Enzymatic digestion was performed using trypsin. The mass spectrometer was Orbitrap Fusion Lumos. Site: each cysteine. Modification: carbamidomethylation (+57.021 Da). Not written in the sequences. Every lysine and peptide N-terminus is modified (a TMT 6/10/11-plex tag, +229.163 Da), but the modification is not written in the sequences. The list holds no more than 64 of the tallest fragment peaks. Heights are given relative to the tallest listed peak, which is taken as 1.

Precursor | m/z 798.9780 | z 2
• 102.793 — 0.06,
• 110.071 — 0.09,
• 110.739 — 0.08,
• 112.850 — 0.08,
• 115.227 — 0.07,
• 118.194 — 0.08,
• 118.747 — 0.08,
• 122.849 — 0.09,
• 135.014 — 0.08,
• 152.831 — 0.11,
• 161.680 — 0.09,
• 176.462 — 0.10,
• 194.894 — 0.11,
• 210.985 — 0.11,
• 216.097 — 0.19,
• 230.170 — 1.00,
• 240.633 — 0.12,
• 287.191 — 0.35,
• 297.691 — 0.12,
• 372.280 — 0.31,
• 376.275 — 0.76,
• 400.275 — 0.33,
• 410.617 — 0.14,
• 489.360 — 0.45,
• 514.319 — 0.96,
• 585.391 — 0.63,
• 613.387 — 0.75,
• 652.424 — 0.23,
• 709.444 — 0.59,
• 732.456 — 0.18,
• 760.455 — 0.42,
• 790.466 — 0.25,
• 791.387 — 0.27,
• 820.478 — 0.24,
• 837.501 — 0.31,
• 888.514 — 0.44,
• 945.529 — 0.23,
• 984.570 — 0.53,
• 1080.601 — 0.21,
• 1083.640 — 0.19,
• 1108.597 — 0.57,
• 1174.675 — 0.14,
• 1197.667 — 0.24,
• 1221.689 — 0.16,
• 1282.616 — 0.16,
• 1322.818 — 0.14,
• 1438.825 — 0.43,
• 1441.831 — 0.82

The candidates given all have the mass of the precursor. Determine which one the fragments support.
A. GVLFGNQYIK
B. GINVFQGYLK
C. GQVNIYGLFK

Answer: B (GINVFQGYLK). Ion types: b and y; matched: 7 for A, 16 for B and 5 for C.

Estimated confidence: 0.99
Peak labels: 230.170 [whole tag]; 514.319 [b3]; 376.275 [y1]; 613.387 [b4]; 585.391 [a4]; 709.444 [y4]; 1108.597 [b8]; 984.570 [y6]; 489.360 [y2]; 888.514 [b6]; 760.455 [b5]; 287.191 [b1]; 400.275 [b2]; 837.501 [y5]; 372.280 [a2]; 790.466 [precursor-NH3^2]; 820.478 [y5-NH3]; 945.529 [b7]; 652.424 [y3]; 1080.601 [a8]; 1083.640 [y7]; 732.456 [a5]; 1221.689 [b9]